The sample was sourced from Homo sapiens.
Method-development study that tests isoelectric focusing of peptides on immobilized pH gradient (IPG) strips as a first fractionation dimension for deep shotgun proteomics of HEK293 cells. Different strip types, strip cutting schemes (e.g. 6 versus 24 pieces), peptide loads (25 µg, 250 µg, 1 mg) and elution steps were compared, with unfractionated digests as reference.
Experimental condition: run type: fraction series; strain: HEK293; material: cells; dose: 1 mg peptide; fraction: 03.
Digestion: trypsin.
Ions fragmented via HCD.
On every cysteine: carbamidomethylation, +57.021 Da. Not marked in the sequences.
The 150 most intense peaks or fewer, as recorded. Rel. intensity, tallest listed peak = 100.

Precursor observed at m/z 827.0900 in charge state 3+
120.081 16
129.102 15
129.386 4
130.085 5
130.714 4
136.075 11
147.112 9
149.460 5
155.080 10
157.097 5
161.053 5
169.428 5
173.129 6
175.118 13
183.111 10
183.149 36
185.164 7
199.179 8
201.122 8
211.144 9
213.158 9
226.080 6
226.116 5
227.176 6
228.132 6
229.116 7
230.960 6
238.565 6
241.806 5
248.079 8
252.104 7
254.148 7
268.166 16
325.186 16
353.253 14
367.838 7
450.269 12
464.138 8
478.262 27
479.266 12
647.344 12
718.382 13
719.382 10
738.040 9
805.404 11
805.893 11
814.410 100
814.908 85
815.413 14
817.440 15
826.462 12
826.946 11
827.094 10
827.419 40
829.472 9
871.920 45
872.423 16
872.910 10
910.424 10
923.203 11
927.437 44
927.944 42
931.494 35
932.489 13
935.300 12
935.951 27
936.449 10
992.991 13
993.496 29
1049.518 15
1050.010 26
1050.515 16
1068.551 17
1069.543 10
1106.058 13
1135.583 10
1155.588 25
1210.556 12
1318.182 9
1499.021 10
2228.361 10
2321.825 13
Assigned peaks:
mz,ion
175.118,y1
647.344,y6
718.382,y7
931.494,y9
1068.551,y10
1155.588,y11
814.410,y15^2
871.920,y16^2
935.951,y17^2
1049.518,y19^2
1106.058,y20^2
268.166,b3
805.404,y15-18^2
805.893,y15-17^2
927.437,y17-17^2
478.262,b5-17
155.080,internal GP
173.129,internal LS-28
183.111,internal LS-18
183.149,internal PL-28
201.122,internal LS
211.144,internal PL
228.132,internal LN
229.116,internal DL
325.186,internal PLN
120.081,imm F
479.266,b5-17 M+1
719.382,y7 M+1
814.908,y15^2 M+1
815.413,y15^2 M+2
872.423,y16^2 M+1
927.944,y17-17^2 M+1
932.489,y9 M+1
936.449,y17^2 M+1
1050.010,y19^2 M+1
1050.515,y19^2 M+2
Leading candidate: LGPLNLQDPFDLSHNVAANVTSR picked at isotope +1
Conf.: good
Other possibilities: none close
Mods: none | Calculated monoisotopic mass: 2477.2663 Da | Intensity explained: 64% | Bond coverage: 11 of 22 | Protein: Speckle targeted PIP5K1A-regulated poly(A) polymerase (TUT1, Q9H6E5)